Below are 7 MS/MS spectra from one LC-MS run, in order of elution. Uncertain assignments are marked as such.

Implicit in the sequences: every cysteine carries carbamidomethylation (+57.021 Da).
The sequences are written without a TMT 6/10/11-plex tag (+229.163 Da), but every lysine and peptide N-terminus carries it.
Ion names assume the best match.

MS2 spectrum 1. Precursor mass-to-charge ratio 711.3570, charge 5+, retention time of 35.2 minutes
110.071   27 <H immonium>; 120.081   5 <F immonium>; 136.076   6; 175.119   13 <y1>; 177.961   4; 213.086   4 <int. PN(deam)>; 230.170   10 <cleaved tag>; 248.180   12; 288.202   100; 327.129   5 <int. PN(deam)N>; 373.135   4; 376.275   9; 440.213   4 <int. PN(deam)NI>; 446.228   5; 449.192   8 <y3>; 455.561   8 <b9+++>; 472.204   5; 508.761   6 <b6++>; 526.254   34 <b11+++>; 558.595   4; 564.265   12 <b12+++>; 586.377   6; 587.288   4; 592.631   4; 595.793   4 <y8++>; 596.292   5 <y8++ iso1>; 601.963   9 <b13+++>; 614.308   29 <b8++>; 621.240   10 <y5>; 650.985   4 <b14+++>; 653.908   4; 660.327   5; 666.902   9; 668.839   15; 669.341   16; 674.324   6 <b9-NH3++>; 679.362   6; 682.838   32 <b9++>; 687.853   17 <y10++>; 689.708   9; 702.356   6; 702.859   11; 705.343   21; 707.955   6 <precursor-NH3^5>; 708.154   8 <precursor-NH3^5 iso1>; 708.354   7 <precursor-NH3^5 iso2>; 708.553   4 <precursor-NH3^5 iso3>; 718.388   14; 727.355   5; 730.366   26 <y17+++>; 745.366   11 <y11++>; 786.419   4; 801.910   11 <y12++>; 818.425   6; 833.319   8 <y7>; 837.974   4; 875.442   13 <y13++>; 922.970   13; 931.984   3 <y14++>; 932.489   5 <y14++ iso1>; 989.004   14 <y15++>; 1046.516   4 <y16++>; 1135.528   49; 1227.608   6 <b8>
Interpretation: RLCENNPNHPN(deam)NIFIDAIKPDGDNCR (85%) / RLCENNPNHPNN(deam)IFIDAIKPDGDNCR (15%)
Same sequence; the site is what is uncertain.
Elemental formula: C144[13C]8H240N44[15N]2O48S2
Protein match: Adenylate kinase (adk, A0A6P1ZIH6)
Measured neutral mass: 3551.749 Da

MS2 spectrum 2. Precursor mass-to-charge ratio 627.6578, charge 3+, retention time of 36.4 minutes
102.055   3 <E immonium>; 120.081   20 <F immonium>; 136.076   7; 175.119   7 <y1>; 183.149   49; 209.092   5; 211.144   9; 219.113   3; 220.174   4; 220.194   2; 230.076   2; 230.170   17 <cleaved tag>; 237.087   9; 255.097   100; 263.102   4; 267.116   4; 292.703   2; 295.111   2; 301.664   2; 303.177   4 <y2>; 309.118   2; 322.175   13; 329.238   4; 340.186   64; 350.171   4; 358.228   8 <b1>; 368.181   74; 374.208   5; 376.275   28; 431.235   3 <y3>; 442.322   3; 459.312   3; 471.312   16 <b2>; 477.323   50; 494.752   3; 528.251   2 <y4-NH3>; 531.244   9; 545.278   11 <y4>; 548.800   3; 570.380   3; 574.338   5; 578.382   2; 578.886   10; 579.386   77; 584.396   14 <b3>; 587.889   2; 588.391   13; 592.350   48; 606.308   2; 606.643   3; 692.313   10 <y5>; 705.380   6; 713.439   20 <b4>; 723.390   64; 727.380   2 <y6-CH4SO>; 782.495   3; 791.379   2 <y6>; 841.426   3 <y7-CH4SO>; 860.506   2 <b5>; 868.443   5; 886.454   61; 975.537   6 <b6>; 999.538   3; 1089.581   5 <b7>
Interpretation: QLLEFDNVM(ox)NQQR via the M+1 peak (90%)
Elemental formula: C77[13C]4H131N22[15N]O26S
Protein match: Protein translocase subunit SecA (secA, A0A6P1ZP92)
Measured neutral mass: 1879.952 Da (M+1 peak)

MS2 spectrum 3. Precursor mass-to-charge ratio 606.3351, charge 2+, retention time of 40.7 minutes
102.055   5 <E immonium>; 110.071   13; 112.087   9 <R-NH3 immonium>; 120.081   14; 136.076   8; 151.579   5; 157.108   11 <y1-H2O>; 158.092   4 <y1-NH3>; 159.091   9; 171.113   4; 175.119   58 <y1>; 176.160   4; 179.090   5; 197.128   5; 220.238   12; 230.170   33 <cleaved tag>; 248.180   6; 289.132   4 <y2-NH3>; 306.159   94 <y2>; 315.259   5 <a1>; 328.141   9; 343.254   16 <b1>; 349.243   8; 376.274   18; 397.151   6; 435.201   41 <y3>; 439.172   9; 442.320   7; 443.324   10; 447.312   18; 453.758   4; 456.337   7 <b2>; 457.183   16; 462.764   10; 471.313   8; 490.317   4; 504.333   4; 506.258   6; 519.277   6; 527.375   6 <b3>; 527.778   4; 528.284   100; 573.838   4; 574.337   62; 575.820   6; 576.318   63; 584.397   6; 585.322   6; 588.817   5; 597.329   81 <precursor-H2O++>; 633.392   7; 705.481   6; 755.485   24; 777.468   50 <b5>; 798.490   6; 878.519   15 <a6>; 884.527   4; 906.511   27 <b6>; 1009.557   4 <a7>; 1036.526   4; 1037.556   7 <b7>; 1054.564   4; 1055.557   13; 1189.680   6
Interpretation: LIAIDEMR + a sodium ion in place of a proton (+21.982 Da) (site open) (90%)
Protein match: Bacterioferritin (DQK91_16975, A0A6P1ZEG7)
Measured neutral mass: 1210.656 Da

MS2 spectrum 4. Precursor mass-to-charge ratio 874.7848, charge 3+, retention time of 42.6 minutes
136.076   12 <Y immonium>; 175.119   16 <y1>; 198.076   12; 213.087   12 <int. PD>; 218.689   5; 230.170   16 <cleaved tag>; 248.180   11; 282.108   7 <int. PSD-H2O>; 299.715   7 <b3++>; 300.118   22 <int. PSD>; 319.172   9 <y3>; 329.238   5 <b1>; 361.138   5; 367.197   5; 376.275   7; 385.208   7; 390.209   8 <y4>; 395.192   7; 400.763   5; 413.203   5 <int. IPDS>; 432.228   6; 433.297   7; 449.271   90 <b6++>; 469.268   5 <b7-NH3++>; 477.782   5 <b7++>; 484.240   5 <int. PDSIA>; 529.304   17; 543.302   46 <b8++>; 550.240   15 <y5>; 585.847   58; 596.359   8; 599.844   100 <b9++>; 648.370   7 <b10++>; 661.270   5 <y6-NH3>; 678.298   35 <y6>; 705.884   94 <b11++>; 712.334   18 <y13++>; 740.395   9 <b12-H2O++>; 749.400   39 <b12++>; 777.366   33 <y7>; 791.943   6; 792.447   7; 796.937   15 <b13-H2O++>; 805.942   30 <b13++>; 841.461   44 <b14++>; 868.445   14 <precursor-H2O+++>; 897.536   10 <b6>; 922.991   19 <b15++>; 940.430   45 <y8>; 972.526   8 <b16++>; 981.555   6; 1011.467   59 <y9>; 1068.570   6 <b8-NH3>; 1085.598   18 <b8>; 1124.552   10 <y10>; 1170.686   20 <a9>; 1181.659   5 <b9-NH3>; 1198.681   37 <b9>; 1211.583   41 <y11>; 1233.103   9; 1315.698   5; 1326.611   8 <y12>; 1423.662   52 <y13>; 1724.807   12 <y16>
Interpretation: VLRPSDGMIPDSIAYVQCAGSR via the M+1 peak (99%)
Elemental formula: C109[13C]4H186N31[15N]O35S2
Protein match: CoB--CoM heterodisulfide reductase iron-sulfur subunit A family protein (DQK91_16370, A0A6P1ZHA7)
Measured neutral mass: 2621.333 Da (M+1 peak)

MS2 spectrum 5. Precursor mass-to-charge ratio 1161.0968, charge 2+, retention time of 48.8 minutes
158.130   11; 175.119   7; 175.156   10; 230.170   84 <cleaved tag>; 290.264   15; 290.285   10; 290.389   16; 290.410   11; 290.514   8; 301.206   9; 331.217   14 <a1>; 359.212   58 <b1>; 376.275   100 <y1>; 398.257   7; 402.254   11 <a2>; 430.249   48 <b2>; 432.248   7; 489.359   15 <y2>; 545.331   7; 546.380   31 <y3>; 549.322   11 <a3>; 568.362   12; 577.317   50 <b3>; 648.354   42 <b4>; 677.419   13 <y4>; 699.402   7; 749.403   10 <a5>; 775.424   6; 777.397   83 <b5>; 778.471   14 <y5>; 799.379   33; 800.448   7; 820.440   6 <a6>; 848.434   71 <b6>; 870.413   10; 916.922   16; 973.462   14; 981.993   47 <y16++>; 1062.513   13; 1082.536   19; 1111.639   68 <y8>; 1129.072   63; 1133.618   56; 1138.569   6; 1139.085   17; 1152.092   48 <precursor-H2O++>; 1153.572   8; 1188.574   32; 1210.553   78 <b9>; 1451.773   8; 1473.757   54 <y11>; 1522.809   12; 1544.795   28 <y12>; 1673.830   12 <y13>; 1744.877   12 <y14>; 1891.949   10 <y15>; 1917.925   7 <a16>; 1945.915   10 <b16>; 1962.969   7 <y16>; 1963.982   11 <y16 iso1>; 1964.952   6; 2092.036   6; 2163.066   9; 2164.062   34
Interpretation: EAFAEAPQDSFVTMGIK, carrying a sodium ion in place of a proton (+21.982 Da) at an undetermined site (90%)
Protein match: DUF4198 domain-containing protein (DQK91_18590, A0A6P1ZCS2)
Measured neutral mass: 2320.179 Da

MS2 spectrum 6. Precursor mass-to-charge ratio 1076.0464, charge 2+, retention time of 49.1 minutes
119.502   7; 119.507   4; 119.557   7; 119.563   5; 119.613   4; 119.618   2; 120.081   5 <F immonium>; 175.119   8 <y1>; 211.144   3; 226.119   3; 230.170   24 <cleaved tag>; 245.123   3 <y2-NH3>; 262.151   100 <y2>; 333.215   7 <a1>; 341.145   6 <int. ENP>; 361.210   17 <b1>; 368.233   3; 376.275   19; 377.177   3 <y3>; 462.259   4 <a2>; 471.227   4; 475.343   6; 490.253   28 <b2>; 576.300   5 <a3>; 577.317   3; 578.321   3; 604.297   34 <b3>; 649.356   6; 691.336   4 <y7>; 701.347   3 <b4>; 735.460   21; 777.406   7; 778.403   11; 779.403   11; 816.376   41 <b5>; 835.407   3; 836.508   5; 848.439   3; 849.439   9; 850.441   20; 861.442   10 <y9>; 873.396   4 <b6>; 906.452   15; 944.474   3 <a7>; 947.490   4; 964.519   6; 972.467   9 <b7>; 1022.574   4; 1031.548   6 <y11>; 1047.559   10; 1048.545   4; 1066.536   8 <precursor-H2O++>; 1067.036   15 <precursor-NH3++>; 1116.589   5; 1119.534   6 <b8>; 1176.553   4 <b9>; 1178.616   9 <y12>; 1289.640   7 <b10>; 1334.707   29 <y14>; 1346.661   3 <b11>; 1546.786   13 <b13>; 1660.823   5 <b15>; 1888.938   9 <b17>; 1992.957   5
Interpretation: MENPDGVFGIGLSGGLDSR via the M+1 peak (99%)
Elemental formula: C89[13C]4H149N24[15N]O31S
Measured neutral mass: 2150.078 Da (M+1 peak)

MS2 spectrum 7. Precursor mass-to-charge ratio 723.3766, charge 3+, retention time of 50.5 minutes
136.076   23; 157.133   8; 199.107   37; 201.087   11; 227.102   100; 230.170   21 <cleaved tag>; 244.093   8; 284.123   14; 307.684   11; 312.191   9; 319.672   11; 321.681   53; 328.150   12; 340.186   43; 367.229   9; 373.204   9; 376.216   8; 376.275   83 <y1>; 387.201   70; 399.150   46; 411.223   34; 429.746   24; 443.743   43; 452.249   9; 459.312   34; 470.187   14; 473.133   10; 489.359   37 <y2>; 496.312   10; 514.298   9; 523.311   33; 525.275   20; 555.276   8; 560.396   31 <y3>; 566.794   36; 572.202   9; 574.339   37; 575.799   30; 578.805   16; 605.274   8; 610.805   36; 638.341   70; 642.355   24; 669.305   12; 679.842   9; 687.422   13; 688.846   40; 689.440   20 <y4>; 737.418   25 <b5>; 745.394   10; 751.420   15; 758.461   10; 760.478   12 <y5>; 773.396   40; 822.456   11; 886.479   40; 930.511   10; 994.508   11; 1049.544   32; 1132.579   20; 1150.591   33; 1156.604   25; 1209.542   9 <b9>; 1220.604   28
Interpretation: GFGFVEMDD(-h2o)AGAAEAIK (35%) / GFGFVEMD(-h2o)DAGAAEAIK (30%) / GFGFVE(-h2o)MDDAGAAEAIK (25%)
Same sequence; the site is what is uncertain.
Protein match: RNA-binding protein (DQK91_13565, A0A6P1ZFQ6)
Measured neutral mass: 2167.108 Da

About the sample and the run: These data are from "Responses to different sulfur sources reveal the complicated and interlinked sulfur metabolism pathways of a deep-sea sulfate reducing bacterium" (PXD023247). Organism of origin: Oceanidesulfovibrio marinus. Recorded for this sample: run type: fraction series; strain: CS1; material: cells. The digestion used trypsin. Run on Q Exactive Plus, fragmented with HCD.